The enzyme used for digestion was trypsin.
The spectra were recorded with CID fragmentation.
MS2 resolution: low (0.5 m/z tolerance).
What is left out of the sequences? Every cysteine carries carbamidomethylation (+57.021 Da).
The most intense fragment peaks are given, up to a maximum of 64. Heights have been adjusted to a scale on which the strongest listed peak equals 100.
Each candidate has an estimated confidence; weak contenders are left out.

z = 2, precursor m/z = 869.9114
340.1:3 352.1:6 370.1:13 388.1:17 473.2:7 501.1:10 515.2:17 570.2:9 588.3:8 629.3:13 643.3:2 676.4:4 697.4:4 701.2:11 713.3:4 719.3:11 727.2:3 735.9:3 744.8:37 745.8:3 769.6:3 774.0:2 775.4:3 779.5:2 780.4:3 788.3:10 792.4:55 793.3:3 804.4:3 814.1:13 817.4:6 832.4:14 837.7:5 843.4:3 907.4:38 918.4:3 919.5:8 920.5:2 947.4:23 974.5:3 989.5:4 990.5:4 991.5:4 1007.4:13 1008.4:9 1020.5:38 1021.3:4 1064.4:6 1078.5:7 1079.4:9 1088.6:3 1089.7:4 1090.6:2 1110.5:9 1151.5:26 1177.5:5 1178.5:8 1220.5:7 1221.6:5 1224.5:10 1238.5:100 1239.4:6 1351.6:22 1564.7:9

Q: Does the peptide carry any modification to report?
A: Negative.

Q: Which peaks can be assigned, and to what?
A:
ion	m/z
y4	515.2
y5 +N	629.3
y6 +Y	792.4
y7 +D	907.4
y8 +L	1020.5
y9 +M	1151.5
y10 +S	1238.5
y11 +I	1351.6
y11(2+)	676.4
y12(2+) +H	744.8
y13(2+) +S	788.3
b3 +YSH	388.1
b4 +I	501.1
b5 +S	588.3
b6 +M	719.3
b7 +L	832.4
b8 +D	947.4
b9 +Y	1110.5
b10 +N	1224.5
b13 +PKD	1564.7
y6-17	775.4
y10-18	1220.5
b3-18	370.1
b5-18	570.2
b6-18	701.2
a4	473.2
a7	804.4
y6+i	793.3
y8+i	1021.3
y10+i	1239.4

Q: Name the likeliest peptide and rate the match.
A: YSHISMLDYNPKDR
Assignment confidence: confident, 99%
Other candidates: none close

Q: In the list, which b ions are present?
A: b3, b4, b5, b6, b7, b8, b9, b10 and b13.

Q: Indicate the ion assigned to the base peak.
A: At m/z 1238.5: y10, corresponding to the last 10 residues (SMLDYNPKDR), charge 1+.

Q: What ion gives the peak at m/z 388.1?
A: Ion b3 is the peak at m/z 388.1: the first 3 residues (YSH), charge 1+.

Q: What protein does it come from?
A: Noelin (Olfm1, O88998, Mus musculus), residues 446 to 459 (other genes whose proteins hold it: 1).